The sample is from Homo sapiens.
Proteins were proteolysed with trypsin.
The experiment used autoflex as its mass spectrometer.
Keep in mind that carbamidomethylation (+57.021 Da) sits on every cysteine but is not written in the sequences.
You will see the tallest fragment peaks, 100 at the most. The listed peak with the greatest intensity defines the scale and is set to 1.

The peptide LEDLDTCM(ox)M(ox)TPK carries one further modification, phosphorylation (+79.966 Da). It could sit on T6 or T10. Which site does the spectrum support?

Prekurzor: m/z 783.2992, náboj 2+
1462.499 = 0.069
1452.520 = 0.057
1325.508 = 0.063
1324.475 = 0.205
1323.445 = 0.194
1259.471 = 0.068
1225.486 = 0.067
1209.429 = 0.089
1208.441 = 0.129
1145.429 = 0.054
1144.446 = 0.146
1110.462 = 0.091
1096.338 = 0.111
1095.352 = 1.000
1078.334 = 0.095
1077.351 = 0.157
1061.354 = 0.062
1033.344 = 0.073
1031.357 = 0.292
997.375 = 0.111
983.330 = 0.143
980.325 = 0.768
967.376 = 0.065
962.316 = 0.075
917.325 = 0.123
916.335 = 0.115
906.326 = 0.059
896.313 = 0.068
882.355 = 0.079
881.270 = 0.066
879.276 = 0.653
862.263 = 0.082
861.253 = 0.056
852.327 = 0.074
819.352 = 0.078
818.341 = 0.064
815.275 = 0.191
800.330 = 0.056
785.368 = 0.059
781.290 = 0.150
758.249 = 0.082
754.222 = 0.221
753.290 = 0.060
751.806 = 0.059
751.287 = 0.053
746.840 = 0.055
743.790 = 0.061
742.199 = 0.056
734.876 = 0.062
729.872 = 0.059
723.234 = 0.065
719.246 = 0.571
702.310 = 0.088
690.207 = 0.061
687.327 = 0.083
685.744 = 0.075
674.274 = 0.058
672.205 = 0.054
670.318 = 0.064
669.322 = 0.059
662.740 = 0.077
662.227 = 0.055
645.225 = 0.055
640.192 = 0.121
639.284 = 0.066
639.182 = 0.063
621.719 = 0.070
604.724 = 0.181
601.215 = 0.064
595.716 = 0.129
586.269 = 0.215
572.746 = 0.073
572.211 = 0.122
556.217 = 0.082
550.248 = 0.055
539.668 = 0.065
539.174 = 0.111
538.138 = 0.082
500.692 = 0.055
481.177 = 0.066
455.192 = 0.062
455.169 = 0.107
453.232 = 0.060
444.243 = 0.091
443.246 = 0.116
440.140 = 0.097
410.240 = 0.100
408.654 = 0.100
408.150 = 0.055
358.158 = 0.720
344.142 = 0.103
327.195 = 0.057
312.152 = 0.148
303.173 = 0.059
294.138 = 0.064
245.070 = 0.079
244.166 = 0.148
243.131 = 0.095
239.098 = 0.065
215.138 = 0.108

Agreement with y4 at 572.211, y5 at 719.246 and y6 at 879.276 is found for T10 but not for T6. LEDLDTCM(ox)M(ox)T(ph)PK, with T10 as the site.

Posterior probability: 99%
Explained peaks:
a2 215.138
b2 243.131
y2 244.166
DLD internal 344.142
b3 358.158
y3-NH3 408.150
y6++ 440.140
b4-H2O 453.232
y8-H2O++ 539.174
y8-NH3++ 539.668
y4 572.211
b5 586.269
y9-H2O++ 595.716
y9++ 604.724
y10++ 662.227
b6-H2O 669.322
b6 687.327
y5 719.246
y6-H3PO4 781.290
y6-CH4SO 815.275
y6-NH3 862.263
y6 879.276
y7-H3PO4 882.355
y7-H2O 962.316
y7 980.325
y8-H3PO4 997.375
y8-CH4SO 1031.357
y8-H2O 1077.351
y8-NH3 1078.334
y8 1095.352
y9-H3PO4 1110.462
y9 1208.441
y10-H3PO4 1225.486
y10 1323.445
y11 1452.520